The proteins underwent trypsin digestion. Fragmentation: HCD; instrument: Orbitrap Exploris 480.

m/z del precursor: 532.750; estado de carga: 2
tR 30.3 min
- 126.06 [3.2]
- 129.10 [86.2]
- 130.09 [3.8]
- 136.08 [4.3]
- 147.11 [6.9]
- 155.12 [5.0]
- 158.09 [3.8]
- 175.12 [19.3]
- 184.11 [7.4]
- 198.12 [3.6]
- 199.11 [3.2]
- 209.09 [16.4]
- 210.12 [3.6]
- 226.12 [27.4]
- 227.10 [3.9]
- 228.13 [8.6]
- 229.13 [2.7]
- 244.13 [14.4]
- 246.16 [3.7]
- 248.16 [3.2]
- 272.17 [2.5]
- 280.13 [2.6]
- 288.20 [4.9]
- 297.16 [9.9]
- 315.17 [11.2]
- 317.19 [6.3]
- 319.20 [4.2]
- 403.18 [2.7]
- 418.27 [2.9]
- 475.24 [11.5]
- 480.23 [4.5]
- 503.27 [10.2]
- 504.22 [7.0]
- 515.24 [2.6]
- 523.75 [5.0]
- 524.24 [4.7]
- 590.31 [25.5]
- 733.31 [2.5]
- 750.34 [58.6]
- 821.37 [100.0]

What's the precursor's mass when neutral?
First m/z − 1.00728, then × 2: 1063.485 Da.

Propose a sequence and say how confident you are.
DKAC[+57.0215]SWAAR - almost certain, 99%

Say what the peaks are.
158.09 [y1-NH3], 175.12 [y1], 226.12 [b2-H2O], 229.13 [y2-NH3], 244.13 [b2], 246.16 [y2], 297.16 [b3-H2O], 315.17 [b3], 317.19 [y3], 475.24 [y8++], 503.27 [y4], 523.75 [prec-H2O++], 590.31 [y5], 733.31 [y6-NH3], 750.34 [y6], 821.37 [y7]

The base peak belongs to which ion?
m/z 821.37 corresponds to y7, i.e. the last 7 residues (ACSWAAR), charge 1+.